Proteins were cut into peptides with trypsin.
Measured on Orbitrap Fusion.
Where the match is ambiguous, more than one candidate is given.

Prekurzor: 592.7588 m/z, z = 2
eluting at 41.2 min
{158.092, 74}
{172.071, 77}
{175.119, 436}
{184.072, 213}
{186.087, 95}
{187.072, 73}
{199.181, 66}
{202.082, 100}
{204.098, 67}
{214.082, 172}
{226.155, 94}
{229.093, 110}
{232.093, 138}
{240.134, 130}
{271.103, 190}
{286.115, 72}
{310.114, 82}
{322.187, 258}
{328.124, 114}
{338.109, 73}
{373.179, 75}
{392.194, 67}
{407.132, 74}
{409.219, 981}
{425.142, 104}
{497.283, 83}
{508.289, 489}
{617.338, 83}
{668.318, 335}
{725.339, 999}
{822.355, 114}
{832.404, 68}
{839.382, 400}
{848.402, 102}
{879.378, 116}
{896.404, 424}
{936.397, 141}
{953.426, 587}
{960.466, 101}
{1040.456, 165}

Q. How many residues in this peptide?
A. Residues: 12.

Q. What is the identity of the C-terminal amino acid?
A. The residue is arginine (R).

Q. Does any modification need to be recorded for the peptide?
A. Yes, carbamidomethylation on C8.

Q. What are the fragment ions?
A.
175.119  y1
322.187  y2
409.219  y3
508.289  y4
668.318  y5
725.339  y6
839.382  y7
896.404  y8
953.426  y9
1040.456  y10
232.093  b3
158.092  y1-17
392.194  y3-17
822.355  y7-17
879.378  y8-17
936.397  y9-17
214.082  b3-18
271.103  b4-18
328.124  b5-18
204.098  a3
172.071  int. GN
184.072  int. GSG-18
202.082  int. GSG
229.093  int. GGN
286.115  int. GGNG

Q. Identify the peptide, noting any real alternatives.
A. SGSGGNGC(cam)VSFR (prob. 0.99)

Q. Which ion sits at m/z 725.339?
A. That peak, m/z 725.339, is y6: the last 6 residues (GCVSFR), charge 1+.